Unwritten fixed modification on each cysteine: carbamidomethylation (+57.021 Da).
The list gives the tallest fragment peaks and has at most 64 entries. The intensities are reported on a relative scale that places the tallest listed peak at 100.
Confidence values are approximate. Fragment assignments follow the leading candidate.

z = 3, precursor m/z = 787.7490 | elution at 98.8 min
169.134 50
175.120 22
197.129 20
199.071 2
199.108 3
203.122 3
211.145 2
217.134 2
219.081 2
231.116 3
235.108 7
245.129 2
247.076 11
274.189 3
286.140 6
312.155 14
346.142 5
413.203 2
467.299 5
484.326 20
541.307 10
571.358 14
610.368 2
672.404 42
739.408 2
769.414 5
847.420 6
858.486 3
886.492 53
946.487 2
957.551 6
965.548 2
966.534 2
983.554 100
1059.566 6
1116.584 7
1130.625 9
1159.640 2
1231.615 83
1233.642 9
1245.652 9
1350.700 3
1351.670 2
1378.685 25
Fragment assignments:
175.120: y(1)
274.189: y(2)
484.326: y(4)
571.358: y(5)
672.404: y(6)
983.554: y(9)
1130.625: y(10)
1245.652: y(11)
286.140: b(3)
541.307: b(5)
739.408: b(7)
1116.584: b(10)
1231.615: b(11)
1378.685: b(12)
467.299: y(4)-17
769.414: y(7)-18
965.548: y(9)-18
966.534: y(9)-17
169.134: int. PV-28
197.129: int. PV
199.108: int. PT
203.122: int. VM-28
211.145: int. PL
217.134: int. FP-28
219.081: int. MD-28
231.116: int. VM
245.129: int. FP
247.076: int. MD
312.155: int. PVD
346.142: int. VMD
413.203: int. PVDT
Call: GDLVRPTFVMDFPVDTSPLVR (firm)
Chemical formula: C107H169N27O31S
Theoretical neutral mass: 2360.2199 Da
Precursor mass error: +2.3 ppm
Explained intensity: 82%
Backbone bonds with an ion: 11 of 20
Protein match: Lysine--tRNA ligase (lysS, A0ACD4B866)
Residues: 391-411
Observed mass: 2360.225 Da

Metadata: The sample comes from Microbacterium sp. Recorded for this sample: strain: HG3. Digestion: trypsin. Spectra were acquired on Q Exactive HF.